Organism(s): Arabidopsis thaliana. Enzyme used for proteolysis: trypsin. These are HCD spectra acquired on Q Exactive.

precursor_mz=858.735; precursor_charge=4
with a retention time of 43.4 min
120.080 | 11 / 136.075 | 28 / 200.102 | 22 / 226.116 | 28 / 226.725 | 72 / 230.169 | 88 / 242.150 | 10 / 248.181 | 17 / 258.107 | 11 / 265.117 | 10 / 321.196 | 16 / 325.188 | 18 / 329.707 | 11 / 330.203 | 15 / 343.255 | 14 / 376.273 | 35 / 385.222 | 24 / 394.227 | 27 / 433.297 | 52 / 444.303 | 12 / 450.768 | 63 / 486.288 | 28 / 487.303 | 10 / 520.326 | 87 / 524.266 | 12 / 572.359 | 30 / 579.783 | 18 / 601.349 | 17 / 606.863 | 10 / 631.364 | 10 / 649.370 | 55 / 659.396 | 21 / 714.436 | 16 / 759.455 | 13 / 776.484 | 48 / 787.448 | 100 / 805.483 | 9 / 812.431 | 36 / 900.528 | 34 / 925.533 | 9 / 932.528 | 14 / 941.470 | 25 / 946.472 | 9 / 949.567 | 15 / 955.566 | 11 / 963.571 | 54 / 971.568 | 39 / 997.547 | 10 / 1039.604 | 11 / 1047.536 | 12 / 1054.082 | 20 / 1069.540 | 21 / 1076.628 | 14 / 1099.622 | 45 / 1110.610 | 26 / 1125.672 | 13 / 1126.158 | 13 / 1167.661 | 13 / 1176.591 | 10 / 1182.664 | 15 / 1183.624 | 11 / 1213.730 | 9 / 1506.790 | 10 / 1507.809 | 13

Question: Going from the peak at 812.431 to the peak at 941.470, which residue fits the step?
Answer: A difference of 129.039 is observed; it matches glutamate (E), residue mass 129.043.

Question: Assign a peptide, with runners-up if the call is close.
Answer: [TMT6plex]-LTQSQLAQIINEK[TMT6plex]PQVIQEYESGK[TMT6plex]
Estimated confidence: 99%

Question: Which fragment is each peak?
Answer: 136.075 is imm Y; 200.102 is internal AQ; 226.116 is internal PQ; 230.169 is tag ion; 242.150 is internal QL; 258.107 is internal QE; 325.188 is y4(2+); 343.255 is b1; 376.273 is y1; 433.297 is y2; 444.303 is b2; 487.303 is internal EK[TMT6plex]; 520.326 is y3; 572.359 is b3; 601.349 is internal NEK[TMT6plex]; 631.364 is y4-18; 649.370 is y4; 659.396 is b4; 714.436 is internal INEK[TMT6plex]; 759.455 is a5; 787.448 is b5; 812.431 is y5; 900.528 is b6; 932.528 is y12(2+); 941.470 is y6; 963.571 is b13(2+); 971.568 is b7; 1054.082 is y14(2+); 1069.540 is y7; 1099.622 is b8; 1110.610 is y15(2+); 1125.672 is b16(2+); 1126.158 is b16(2+)+i; 1506.790 is y11; 1507.809 is y11+i